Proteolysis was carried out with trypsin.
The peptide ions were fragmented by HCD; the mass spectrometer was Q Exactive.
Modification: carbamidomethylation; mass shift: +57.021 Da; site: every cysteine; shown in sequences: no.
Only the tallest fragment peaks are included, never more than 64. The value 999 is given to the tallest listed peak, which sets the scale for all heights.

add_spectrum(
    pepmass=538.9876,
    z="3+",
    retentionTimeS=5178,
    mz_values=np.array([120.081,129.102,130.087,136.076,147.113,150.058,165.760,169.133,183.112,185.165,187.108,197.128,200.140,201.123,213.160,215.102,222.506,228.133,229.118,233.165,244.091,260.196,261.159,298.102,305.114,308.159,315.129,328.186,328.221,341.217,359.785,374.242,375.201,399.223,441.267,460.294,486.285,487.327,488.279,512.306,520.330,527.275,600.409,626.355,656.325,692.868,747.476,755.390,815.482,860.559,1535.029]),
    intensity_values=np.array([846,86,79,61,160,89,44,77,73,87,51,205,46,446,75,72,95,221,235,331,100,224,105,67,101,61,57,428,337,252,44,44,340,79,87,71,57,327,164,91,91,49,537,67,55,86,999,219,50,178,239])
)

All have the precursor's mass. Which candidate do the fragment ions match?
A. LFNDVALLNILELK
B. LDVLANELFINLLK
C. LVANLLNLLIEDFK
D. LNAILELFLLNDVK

B, LDVLANELFINLLK. In terms of matched b and y ions, the counts are 4 for A, 13 for B, 2 for C and 2 for D.

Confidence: very strong
Ions assigned:
- imm(F), 120.081
- y1-H2O, 129.102
- y1-NH3, 130.087
- y1, 147.113
- internal VL-CO, 185.165
- internal DV-CO, 187.108
- internal IN-CO, 200.140
- a2, 201.123
- internal VL, 213.160
- internal DV, 215.102
- internal IN, 228.133
- b2, 229.118
- internal LF-CO, 233.165
- internal NE, 244.091
- y2, 260.196
- internal LF, 261.159
- internal ANE, 315.129
- b3, 328.186
- internal INL, 341.217
- y6^2+, 374.242
- internal FIN, 375.201
- internal DVLA, 399.223
- b4, 441.267
- y4, 487.327
- b5, 512.306
- y5, 600.409
- b6, 626.355
- y6, 747.476
- b7, 755.390
- y7, 860.559